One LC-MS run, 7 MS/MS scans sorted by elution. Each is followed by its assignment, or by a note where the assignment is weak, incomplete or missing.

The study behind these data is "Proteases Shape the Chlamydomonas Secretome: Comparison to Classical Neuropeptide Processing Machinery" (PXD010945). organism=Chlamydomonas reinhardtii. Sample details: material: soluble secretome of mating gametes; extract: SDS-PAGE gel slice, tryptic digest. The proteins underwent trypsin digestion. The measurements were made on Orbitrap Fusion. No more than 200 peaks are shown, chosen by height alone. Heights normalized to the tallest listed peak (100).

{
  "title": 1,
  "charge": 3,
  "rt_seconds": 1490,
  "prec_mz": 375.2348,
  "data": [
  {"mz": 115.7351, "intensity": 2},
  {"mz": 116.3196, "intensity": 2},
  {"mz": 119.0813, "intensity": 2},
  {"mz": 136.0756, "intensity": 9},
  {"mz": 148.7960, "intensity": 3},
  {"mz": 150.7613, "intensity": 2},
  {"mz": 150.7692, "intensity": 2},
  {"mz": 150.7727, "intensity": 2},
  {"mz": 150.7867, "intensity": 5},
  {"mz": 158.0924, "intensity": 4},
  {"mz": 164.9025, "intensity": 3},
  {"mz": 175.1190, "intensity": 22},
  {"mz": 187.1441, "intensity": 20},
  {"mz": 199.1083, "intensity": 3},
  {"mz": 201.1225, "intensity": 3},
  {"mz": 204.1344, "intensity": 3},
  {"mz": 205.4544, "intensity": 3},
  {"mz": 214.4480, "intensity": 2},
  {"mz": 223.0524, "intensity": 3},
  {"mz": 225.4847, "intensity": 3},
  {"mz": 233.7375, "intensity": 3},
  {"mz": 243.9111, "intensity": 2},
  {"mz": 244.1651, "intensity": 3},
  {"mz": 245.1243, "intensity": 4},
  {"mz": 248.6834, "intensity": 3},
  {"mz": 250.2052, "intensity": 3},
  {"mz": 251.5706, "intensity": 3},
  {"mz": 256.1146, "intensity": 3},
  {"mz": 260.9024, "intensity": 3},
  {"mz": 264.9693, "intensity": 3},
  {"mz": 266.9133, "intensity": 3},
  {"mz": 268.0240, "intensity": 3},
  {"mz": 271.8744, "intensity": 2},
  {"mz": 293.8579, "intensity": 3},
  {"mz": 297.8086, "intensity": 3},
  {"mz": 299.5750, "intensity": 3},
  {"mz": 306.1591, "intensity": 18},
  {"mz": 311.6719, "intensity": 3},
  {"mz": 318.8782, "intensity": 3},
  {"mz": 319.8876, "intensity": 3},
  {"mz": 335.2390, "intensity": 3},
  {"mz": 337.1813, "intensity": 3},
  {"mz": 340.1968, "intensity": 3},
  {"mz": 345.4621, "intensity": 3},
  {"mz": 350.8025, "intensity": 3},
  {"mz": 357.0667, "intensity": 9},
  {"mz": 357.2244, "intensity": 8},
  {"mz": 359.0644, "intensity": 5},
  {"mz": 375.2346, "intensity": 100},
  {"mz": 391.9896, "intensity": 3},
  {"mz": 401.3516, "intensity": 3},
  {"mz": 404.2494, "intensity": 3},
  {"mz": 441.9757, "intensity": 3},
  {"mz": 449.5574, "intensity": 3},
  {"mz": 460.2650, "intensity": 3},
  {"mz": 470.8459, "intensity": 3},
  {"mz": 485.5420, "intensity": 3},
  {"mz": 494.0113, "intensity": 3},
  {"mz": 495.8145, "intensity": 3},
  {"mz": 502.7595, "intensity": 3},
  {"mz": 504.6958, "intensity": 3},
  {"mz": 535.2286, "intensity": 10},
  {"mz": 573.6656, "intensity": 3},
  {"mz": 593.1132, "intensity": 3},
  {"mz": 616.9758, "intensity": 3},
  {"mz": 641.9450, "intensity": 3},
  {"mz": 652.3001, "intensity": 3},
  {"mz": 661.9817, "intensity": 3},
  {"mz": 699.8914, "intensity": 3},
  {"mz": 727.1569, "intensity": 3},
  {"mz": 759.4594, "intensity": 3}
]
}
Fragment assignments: -
Putative peptide: no confident match

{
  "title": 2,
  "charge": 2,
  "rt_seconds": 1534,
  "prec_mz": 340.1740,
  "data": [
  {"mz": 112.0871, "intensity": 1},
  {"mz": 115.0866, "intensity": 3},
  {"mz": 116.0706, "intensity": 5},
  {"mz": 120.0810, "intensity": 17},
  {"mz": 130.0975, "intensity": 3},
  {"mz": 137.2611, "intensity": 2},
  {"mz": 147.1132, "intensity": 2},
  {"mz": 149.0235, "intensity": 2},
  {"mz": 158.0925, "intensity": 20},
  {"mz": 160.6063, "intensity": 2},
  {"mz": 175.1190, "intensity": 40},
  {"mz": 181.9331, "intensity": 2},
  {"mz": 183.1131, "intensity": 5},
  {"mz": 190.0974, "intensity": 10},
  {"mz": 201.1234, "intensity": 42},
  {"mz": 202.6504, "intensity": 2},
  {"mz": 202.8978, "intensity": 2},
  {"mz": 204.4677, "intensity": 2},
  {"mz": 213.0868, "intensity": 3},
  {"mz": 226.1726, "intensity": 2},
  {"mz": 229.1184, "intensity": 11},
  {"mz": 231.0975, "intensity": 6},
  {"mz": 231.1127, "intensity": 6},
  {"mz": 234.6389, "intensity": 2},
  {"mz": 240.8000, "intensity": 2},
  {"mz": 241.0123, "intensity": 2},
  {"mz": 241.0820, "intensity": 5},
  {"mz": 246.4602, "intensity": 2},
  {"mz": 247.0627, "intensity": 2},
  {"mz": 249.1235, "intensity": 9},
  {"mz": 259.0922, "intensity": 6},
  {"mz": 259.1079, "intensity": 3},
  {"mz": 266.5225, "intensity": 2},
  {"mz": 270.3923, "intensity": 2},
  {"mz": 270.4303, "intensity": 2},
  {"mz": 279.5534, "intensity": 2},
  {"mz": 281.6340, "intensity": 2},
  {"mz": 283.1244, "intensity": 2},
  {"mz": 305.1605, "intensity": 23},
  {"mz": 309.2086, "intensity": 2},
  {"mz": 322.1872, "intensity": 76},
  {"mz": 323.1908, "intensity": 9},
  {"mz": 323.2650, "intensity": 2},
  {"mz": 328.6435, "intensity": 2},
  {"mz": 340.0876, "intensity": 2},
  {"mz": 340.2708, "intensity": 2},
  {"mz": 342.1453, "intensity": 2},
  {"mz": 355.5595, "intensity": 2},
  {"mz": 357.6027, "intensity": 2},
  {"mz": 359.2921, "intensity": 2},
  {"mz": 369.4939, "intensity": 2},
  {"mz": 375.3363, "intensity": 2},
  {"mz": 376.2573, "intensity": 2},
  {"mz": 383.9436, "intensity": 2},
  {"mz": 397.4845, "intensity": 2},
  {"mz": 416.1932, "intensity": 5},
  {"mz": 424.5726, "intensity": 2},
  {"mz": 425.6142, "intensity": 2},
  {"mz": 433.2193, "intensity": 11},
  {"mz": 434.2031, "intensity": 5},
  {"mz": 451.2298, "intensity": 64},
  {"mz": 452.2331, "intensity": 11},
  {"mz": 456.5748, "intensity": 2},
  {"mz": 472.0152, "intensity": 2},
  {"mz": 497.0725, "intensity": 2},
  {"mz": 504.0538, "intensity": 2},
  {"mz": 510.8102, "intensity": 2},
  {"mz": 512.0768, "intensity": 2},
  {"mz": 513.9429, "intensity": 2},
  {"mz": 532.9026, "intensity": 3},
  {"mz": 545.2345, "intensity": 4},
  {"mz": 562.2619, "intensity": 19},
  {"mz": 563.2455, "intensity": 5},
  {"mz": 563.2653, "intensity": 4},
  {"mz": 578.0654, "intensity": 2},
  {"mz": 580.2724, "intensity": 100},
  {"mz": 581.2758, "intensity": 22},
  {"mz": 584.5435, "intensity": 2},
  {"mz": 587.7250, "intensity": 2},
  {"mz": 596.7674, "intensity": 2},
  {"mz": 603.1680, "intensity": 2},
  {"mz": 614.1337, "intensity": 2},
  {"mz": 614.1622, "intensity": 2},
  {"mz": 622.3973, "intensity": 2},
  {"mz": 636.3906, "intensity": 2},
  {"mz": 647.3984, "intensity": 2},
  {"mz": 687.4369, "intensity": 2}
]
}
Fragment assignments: -
Putative peptide: unidentified

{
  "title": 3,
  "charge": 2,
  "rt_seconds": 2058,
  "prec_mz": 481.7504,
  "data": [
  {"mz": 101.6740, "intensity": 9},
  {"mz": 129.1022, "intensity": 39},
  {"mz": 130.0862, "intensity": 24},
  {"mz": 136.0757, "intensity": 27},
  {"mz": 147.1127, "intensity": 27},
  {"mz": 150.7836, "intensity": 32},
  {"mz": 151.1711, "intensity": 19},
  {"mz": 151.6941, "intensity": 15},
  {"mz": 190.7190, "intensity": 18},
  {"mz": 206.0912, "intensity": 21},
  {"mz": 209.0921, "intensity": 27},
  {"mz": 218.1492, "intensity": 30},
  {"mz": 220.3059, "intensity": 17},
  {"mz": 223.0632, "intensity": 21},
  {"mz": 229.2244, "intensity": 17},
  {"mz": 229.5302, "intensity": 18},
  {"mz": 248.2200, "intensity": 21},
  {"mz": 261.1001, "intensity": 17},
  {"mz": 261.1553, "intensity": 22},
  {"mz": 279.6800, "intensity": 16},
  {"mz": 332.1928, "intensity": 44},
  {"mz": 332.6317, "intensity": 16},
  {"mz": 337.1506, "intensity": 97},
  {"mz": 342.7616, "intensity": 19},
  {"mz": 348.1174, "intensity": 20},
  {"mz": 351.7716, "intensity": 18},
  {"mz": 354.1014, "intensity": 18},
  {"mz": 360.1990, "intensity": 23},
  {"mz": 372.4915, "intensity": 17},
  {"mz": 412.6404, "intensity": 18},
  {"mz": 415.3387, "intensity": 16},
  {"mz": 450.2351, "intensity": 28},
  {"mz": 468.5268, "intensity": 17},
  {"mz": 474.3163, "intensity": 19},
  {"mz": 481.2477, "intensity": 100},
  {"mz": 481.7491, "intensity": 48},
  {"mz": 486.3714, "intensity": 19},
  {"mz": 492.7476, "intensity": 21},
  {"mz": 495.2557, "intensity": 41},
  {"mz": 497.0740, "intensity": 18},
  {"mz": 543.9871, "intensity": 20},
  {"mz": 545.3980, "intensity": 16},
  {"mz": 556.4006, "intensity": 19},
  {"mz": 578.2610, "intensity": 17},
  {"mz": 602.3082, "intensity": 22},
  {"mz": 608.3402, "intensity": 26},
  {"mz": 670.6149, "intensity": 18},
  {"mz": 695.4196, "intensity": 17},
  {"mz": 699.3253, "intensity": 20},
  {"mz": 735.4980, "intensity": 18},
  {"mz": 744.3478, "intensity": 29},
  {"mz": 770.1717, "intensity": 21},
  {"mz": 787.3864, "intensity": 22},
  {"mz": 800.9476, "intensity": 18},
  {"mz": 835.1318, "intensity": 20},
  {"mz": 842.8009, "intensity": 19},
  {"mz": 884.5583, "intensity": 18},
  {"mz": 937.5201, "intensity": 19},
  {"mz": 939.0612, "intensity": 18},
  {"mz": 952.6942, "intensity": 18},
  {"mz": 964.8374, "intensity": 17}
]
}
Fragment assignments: 147.1127 y1, 261.1553 y2, 332.1928 y3, 495.2557 y4, 608.3402 y5, 129.1022 y1-H2O, 130.0862 y1-NH3, 209.0921 b2-H2O, 337.1506 b3-H2O, 450.2351 b4-H2O, 481.7491 p++, 136.0757 imm Y
Putative peptide: EPQLYANK (prob. 95%)
Molecular formula: C43H67N11O14
Share of listed intensity explained: 31%
From protein: Ubiquitin-conjugating enzyme E2 H (CHLRE_01g027200v5, A0A2K3E6F3)
Protein positions: 116-123

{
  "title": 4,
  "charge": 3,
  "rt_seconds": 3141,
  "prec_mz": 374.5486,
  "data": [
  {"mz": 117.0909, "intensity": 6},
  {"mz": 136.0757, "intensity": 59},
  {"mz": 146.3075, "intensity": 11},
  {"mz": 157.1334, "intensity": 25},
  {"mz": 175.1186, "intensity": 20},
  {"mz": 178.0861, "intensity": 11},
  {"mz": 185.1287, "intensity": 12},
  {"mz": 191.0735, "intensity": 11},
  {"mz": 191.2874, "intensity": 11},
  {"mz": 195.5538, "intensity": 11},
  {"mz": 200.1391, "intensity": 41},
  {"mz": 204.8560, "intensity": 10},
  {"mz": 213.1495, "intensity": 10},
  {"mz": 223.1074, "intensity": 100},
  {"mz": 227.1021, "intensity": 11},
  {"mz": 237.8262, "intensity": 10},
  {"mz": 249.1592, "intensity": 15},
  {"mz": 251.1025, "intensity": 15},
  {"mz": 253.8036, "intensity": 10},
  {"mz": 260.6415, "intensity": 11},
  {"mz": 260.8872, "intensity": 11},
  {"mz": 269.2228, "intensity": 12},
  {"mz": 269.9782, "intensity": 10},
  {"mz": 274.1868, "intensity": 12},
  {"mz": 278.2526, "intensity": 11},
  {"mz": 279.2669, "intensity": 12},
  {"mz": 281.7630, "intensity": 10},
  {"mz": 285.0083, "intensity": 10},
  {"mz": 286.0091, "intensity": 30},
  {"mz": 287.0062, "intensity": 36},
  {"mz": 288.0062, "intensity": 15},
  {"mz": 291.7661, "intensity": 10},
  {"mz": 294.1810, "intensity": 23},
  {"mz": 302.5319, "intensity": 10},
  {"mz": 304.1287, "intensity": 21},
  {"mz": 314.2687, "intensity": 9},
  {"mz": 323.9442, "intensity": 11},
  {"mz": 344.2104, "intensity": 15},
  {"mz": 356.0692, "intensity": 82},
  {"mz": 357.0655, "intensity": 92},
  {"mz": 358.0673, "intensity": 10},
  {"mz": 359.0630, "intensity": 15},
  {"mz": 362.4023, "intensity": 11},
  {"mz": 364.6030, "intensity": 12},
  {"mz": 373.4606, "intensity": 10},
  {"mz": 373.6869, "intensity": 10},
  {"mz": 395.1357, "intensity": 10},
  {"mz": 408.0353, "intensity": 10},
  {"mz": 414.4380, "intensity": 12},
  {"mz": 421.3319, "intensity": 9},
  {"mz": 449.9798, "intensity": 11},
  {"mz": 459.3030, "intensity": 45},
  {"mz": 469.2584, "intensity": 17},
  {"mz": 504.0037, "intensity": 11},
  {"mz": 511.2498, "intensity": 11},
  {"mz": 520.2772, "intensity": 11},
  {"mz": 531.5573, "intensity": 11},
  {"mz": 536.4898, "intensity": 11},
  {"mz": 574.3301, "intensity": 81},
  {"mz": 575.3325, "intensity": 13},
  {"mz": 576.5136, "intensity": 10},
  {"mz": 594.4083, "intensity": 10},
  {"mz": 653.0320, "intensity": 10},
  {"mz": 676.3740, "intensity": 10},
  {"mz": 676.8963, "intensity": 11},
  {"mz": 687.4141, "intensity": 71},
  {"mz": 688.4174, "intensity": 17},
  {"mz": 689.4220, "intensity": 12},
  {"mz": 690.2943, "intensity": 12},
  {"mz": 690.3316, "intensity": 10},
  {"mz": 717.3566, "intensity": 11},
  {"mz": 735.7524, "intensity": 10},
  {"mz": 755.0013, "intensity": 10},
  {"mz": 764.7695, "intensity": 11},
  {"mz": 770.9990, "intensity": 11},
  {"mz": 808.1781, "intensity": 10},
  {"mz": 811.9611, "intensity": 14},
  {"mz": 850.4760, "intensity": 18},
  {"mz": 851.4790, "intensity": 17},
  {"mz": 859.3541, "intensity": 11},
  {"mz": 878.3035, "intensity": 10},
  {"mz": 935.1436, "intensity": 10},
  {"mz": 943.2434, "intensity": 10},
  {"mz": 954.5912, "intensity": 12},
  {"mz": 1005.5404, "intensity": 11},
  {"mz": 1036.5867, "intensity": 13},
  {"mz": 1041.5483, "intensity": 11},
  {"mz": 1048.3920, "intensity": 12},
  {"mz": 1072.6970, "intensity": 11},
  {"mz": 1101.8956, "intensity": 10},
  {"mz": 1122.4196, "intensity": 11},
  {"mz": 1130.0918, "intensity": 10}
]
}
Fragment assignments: -
Putative peptide: unassigned

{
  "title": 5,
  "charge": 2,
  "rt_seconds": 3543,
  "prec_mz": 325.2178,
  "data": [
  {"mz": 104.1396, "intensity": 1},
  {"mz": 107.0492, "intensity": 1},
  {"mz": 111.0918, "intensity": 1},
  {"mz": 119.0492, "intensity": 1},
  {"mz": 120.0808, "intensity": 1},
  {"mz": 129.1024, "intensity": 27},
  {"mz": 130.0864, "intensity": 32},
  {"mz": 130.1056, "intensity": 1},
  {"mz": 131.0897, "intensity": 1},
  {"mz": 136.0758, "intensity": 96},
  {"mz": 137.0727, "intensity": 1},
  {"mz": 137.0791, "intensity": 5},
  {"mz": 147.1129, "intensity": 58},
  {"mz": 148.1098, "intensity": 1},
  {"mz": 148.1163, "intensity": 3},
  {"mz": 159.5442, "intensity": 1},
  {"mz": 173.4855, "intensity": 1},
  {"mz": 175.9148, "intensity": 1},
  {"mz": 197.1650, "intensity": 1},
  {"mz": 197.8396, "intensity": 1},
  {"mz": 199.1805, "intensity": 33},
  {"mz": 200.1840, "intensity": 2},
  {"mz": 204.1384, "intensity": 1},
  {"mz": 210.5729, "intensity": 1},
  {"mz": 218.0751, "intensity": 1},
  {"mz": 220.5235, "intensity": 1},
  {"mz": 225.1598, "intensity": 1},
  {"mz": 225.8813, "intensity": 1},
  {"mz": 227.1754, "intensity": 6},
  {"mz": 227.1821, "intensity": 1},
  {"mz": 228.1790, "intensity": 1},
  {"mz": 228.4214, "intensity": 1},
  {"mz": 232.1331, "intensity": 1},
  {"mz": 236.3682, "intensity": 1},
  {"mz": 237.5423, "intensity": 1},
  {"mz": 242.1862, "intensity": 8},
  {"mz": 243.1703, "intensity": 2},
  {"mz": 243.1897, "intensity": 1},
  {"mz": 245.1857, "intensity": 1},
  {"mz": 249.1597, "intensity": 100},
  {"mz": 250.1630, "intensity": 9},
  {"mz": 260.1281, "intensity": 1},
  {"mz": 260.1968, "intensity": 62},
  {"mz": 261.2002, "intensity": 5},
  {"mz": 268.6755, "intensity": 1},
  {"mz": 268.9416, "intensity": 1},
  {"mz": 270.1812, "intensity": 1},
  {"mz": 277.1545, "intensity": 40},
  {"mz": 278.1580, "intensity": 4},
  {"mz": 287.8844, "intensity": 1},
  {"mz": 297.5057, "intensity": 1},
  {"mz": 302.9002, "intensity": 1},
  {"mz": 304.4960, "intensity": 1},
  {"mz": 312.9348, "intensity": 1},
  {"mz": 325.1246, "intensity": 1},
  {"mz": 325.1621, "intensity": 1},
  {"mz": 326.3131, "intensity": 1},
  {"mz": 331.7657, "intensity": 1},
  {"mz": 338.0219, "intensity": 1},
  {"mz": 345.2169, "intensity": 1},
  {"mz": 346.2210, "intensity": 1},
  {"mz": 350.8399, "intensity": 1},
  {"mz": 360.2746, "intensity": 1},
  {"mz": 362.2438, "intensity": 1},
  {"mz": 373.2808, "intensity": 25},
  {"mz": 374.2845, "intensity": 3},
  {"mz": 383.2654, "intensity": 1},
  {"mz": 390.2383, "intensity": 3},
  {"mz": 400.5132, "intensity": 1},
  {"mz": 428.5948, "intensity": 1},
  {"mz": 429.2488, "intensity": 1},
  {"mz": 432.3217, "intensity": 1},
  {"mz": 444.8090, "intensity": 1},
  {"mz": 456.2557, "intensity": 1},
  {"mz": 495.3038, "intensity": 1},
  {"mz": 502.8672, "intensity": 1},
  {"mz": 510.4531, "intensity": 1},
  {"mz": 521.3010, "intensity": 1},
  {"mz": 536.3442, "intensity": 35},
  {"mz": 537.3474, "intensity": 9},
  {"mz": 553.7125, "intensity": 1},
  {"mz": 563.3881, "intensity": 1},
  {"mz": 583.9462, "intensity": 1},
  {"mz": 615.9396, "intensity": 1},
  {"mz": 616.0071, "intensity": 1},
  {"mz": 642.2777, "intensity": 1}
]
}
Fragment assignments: -
Putative peptide: unassigned

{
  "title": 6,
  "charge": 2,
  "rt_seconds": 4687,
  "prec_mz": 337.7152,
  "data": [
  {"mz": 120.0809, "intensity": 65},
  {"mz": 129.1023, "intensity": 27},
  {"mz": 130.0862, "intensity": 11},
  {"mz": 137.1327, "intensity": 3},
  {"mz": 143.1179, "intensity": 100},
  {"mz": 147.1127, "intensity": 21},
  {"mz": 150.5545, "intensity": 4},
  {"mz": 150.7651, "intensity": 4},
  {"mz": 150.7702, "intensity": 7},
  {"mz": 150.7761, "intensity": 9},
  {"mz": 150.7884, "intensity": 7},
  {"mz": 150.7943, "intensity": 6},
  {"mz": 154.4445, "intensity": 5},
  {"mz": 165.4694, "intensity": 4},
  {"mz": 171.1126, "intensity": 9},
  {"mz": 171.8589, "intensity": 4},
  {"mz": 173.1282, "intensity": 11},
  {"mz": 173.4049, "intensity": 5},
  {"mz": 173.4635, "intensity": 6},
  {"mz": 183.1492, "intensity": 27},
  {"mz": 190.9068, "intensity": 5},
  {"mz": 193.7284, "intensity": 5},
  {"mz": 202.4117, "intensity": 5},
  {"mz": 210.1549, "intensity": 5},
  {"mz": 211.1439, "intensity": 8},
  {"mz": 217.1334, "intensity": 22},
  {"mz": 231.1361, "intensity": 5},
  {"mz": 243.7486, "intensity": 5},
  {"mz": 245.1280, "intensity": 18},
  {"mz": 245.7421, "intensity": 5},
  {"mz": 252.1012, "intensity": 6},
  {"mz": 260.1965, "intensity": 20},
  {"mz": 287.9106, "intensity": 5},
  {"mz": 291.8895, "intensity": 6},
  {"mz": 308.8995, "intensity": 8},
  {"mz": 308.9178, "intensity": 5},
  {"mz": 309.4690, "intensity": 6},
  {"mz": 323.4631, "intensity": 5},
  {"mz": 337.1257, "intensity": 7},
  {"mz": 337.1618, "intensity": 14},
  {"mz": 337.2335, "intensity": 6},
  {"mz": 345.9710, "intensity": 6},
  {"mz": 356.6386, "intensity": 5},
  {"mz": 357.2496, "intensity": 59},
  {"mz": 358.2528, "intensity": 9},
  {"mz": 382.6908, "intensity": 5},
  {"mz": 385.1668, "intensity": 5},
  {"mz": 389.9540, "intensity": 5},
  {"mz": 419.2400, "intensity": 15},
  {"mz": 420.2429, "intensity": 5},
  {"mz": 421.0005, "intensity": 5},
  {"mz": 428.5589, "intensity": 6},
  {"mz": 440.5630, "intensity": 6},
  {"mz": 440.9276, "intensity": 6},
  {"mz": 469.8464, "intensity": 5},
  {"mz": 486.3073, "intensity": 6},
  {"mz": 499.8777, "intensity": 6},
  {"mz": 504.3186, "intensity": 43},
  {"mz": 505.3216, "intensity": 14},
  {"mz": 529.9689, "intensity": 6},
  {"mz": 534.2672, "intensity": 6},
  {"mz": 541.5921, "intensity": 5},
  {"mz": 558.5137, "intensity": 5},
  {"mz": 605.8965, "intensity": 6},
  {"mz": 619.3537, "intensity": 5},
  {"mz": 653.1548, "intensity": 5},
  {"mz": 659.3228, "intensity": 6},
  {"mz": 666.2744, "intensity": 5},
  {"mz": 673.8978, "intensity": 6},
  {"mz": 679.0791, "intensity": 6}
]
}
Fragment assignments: -
Putative peptide: unidentified

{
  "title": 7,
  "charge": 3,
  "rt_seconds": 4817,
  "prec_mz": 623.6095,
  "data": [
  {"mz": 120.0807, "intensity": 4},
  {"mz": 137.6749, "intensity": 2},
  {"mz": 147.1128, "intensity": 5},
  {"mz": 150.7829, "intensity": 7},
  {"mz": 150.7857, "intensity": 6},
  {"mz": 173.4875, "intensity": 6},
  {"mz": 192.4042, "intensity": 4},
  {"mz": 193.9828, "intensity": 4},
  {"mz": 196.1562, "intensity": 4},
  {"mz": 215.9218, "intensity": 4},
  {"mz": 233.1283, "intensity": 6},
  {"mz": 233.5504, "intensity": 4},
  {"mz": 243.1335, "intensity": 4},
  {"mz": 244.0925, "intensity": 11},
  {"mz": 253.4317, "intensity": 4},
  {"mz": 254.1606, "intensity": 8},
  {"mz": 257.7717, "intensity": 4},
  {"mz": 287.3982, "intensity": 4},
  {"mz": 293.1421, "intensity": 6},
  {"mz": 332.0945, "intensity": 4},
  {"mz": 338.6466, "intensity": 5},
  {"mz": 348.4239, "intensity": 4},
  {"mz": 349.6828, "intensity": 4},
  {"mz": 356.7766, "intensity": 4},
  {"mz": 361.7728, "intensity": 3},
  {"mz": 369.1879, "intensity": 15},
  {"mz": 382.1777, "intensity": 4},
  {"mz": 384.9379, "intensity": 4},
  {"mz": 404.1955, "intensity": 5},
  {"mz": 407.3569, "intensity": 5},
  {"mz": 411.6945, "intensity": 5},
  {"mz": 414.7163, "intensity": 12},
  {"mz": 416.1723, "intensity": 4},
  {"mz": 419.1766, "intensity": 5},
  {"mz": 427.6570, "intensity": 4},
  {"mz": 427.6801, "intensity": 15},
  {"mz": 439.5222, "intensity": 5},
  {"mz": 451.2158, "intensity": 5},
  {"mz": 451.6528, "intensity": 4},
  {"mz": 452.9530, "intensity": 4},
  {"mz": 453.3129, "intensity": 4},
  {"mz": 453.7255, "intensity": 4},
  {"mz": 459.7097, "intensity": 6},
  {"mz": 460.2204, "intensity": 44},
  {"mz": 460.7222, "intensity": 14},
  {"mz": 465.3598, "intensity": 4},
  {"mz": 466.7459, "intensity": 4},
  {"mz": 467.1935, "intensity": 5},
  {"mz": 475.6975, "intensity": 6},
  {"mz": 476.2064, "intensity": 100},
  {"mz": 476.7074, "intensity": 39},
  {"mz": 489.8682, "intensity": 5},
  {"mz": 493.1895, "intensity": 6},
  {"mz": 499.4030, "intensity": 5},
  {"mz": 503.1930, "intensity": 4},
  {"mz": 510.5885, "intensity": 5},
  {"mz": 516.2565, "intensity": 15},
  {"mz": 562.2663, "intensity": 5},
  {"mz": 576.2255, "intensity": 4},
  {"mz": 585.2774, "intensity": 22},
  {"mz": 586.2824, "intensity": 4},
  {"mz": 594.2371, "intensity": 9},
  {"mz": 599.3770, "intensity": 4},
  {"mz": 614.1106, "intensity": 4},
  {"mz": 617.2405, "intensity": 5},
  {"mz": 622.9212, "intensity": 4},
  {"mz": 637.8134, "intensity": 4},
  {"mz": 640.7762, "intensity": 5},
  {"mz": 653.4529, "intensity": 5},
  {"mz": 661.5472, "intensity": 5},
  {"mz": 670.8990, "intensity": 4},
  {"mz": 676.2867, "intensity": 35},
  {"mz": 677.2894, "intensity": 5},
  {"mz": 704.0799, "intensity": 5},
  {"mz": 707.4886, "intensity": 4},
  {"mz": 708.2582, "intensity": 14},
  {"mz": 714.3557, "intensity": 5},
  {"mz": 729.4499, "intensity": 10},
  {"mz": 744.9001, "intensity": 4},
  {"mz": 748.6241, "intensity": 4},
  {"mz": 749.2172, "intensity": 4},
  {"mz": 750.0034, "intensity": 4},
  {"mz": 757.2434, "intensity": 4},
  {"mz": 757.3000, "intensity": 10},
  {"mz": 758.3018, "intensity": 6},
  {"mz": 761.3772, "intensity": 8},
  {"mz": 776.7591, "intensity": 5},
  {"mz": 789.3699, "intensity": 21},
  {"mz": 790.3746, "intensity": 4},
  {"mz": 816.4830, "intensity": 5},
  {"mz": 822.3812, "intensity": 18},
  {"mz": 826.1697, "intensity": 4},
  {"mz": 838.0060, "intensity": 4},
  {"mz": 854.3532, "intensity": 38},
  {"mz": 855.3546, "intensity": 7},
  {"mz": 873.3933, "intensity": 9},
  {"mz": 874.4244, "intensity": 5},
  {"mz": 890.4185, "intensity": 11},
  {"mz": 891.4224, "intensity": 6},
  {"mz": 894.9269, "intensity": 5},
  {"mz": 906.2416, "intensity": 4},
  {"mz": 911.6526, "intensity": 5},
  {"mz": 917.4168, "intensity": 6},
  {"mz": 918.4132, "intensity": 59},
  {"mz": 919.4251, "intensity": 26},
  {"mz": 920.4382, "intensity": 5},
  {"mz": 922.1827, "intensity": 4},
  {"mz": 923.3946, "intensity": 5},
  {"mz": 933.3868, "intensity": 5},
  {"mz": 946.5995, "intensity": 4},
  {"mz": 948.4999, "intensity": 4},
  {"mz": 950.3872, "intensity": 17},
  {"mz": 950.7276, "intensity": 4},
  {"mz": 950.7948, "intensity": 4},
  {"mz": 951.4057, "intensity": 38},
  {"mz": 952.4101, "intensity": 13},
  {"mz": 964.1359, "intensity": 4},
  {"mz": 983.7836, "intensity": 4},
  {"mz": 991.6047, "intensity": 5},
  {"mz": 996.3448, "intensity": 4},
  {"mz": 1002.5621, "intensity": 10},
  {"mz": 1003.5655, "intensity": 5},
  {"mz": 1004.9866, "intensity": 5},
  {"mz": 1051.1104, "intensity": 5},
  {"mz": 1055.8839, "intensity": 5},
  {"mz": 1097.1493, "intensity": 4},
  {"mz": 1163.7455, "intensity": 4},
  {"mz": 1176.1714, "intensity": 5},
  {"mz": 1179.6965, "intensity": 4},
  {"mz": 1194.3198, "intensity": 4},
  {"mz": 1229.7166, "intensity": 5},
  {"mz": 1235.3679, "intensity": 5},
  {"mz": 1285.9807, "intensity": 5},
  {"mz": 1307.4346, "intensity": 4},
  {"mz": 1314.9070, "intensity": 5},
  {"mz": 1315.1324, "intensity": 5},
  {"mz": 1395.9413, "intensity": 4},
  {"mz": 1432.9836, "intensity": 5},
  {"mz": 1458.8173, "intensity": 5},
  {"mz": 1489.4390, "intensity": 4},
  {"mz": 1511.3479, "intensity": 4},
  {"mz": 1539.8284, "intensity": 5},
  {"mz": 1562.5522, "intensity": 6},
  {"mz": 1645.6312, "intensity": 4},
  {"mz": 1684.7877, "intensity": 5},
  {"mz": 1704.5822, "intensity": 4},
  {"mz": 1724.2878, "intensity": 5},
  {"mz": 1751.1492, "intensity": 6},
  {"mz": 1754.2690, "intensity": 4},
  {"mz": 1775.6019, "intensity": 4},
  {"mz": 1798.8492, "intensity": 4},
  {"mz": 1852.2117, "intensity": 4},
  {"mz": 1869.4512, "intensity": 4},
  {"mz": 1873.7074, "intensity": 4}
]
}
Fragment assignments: -
Putative peptide: unassigned